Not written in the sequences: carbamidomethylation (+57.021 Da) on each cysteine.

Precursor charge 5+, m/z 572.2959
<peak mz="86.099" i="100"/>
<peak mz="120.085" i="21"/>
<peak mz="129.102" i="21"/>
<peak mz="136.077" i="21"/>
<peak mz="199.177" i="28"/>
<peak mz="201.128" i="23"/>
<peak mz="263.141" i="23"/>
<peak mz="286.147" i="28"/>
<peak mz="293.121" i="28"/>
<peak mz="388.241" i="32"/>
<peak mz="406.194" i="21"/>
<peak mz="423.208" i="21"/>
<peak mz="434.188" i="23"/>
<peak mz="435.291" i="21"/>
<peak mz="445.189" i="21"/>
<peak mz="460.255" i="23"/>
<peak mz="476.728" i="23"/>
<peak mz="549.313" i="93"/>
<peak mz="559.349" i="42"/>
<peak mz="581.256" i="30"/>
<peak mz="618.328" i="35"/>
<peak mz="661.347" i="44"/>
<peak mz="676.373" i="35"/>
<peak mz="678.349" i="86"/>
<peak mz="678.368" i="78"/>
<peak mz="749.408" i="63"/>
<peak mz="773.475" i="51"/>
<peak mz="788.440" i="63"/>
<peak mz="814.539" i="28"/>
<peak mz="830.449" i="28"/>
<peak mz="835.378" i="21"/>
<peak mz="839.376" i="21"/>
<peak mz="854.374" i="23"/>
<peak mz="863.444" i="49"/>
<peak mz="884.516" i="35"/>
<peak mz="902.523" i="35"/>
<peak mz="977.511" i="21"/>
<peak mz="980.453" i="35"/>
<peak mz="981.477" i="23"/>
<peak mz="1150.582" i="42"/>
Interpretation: VYELLGLLGEVHPSEMINNAENLFR
Confidence: highly likely
Monoisotopic mass: 2856.4480 Da; Precursor error: -1.7 ppm; Explained intensity: 27%; Bonds covered: 6 of 24; Organism: Homo sapiens; Measured neutral mass: 2856.443 Da; Residues the ladder does not order: V1-Y2, E3-L7, L8-N18, N22-R25
Fragment annotation:
- Imm-Y, 136.077
- b(2), 263.141
- y(4), 549.313
- y(5), 678.349
- y(6), 749.408
- b(7), 788.440
- y(7), 863.444

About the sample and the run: The biological source of the sample is Homo sapiens. Recorded for this sample: material: induced pluripotent stem cells; strain: 32R1-P32. Enzyme: trypsin. Run on TripleTOF 5600.